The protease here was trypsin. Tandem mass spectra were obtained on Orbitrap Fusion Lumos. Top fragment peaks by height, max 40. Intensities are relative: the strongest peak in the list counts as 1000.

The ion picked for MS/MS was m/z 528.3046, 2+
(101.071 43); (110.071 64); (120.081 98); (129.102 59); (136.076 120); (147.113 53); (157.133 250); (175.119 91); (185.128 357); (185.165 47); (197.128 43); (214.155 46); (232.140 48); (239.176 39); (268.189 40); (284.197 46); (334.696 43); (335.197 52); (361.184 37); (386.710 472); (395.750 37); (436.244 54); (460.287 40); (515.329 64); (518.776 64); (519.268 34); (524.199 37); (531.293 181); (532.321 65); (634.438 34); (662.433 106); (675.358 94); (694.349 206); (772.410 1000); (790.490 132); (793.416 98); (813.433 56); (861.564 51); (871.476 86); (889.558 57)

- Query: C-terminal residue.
  Residue: arginine (R).

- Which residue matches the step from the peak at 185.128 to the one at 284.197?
  The distance between the peaks is 99.069, which fits the residue mass of valine (V), 99.068.

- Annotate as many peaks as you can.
  y1 175.119
y4 515.329
y5 675.358
y6 772.410
y6++ 386.710
y7 871.476
y7++ 436.244
b2 185.128
b3 284.197
a2 157.133
int(VP) 197.128
imm. Q 101.071

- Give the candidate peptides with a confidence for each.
  ALVPC(+57.02)QVLR
Confidence: 0.99